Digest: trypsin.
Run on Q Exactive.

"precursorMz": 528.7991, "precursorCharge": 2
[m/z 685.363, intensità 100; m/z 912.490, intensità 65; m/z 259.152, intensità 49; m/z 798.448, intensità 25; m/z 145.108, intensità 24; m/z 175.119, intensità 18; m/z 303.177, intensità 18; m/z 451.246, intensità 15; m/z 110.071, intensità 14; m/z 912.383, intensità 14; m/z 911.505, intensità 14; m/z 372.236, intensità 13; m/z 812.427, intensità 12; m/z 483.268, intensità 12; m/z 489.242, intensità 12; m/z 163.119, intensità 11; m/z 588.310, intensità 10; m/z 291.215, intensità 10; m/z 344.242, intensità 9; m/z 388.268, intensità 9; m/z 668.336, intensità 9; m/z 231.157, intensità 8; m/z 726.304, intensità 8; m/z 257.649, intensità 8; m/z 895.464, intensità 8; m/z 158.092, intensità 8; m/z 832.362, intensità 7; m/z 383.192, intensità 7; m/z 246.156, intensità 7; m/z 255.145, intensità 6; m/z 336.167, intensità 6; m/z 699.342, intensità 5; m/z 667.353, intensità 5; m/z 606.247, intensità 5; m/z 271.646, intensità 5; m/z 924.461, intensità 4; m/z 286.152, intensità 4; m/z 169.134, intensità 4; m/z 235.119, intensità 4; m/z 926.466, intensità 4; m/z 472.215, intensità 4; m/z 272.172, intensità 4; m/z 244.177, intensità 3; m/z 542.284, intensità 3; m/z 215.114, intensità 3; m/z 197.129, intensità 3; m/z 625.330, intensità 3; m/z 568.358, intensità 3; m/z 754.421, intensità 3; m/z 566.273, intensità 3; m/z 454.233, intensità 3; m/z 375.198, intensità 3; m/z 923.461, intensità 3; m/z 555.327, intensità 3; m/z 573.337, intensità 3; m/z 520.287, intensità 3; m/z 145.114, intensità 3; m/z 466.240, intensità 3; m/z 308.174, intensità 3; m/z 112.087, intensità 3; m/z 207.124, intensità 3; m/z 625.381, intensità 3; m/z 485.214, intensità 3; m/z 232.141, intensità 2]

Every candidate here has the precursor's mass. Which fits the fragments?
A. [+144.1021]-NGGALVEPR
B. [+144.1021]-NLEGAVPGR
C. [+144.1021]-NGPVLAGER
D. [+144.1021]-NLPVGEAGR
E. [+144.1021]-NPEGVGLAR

D.

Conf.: very strong, 99%
Explained peaks: y1 at 175.119; y2 at 232.141; y3 at 303.177; y5 at 489.242; y6 at 588.310; y7 at 685.363; y8 at 798.448; b1 at 259.152; b2 at 372.236; b4 at 568.358; b5 at 625.381; b6 at 754.421; y1-NH3 at 158.092; y2-NH3 at 215.114; y3-NH3 at 286.152; y5-NH3 at 472.215; y7-H2O at 667.353; y7-NH3 at 668.336; a1 at 231.157; a2 at 344.242; p-NH3++ at 520.287; int. PV-CO at 169.134; int. PV at 197.129; int. PVGE at 383.192; int. PVGEA at 454.233; R-NH3 immonium at 112.087; whole tag at 145.108